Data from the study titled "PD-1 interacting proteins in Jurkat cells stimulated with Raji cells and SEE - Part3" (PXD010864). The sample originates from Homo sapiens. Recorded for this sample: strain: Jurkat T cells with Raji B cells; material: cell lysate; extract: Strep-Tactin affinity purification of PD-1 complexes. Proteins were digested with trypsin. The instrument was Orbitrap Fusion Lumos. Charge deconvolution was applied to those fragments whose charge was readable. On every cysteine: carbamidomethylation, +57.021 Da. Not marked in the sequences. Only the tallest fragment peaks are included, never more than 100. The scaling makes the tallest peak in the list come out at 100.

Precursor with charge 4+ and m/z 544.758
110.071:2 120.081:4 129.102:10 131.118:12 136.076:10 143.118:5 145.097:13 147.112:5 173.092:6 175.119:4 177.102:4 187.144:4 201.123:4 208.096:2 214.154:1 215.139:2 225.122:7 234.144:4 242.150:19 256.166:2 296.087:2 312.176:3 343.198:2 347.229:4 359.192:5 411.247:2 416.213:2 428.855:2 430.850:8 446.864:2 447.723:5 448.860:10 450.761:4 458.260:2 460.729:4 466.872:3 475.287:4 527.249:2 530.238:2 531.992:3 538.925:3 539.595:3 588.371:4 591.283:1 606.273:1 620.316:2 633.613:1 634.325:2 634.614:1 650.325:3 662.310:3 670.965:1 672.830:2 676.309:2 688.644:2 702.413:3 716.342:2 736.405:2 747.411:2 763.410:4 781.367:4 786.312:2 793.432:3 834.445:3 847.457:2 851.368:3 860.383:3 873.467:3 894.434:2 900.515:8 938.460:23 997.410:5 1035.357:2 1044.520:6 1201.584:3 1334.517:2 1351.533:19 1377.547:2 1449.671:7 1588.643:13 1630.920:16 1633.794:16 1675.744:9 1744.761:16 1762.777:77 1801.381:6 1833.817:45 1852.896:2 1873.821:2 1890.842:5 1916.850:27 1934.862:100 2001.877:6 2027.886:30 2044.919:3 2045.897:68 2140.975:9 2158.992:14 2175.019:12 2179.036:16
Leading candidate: LQTASDESYKDPTNIQLSK plus a calcium ion in place of two protons (+37.947 Da), site not determined (probable)
Protein: Isoform 2 of Spectrin alpha chain, non-erythrocytic 1 (SPTAN1, Q13813-2); Location: 1571-1589; Protein's organism: Homo sapiens
Fragment assignments: 147.11 (y1), 234.14 (y2), 347.23 (y3), 475.29 (y4), 588.37 (y5), 702.41 (y6), 900.52 (y8), 450.76 (y8++), 527.25 (y9++), 672.83 (y11++), 716.34 (y12++), 1675.74 (y14), 1762.78 (y15), 1833.82 (y16), 1934.86 (y17), 242.15 (b2), 343.20 (b3), 1588.64 (b14), 851.37 (b15++), 129.10 (y1-H2O), 458.26 (y4-NH3), 1744.76 (y15-H2O), 1916.85 (y17-H2O), 2044.92 (y18-H2O), 2045.90 (y18-NH3), 225.12 (b2-NH3), 786.31 (b14-NH3++), 214.15 (a2), 145.10 (int. TA-CO), 173.09 (int. TA), 201.12 (int. LS), 136.08 (imm. Y)